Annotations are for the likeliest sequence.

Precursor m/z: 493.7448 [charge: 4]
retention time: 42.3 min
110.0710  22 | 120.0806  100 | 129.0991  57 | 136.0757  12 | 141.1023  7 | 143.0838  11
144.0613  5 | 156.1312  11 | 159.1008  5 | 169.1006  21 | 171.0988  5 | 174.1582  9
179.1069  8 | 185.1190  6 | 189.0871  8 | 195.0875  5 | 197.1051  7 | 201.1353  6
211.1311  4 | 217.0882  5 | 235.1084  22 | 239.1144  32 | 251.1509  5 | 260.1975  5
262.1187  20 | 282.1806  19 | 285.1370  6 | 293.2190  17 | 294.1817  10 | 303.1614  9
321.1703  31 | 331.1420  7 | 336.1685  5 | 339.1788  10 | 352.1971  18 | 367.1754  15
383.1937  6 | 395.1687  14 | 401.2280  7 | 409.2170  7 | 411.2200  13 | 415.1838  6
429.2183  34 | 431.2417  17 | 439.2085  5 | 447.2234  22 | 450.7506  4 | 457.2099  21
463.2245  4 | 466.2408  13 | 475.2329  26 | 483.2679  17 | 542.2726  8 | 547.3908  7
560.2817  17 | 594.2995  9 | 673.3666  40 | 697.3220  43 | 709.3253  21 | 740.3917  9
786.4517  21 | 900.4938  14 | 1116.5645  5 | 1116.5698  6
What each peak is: 120.0806 = immonium F; 673.3666 = y5+; 239.1144 = b2+; 110.0710 = immonium H; 786.4517 = y6+; 709.3253 = b7+; 352.1971 = b3+; 431.2417 = y3+; 560.2817 = y4+; 900.4938 = y7+; 466.2408 = b5+; 294.1817 = y2+; 594.2995 = b6+; 542.2726 = y4-H2O+; 409.2170 = b4+; 1116.5698 = y9+; 450.7506 = y7++
Rank 1: THLGGQDFDTNLLEHFK [99%]
Calculated monoisotopic mass: 1970.9486 Da | Matched intensity: 37% | Bond coverage: 13 of 16 | Order not shown by the fragments: T1-H2, D9-T10, F16-K17

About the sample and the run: The proteins had been digested by trypsin.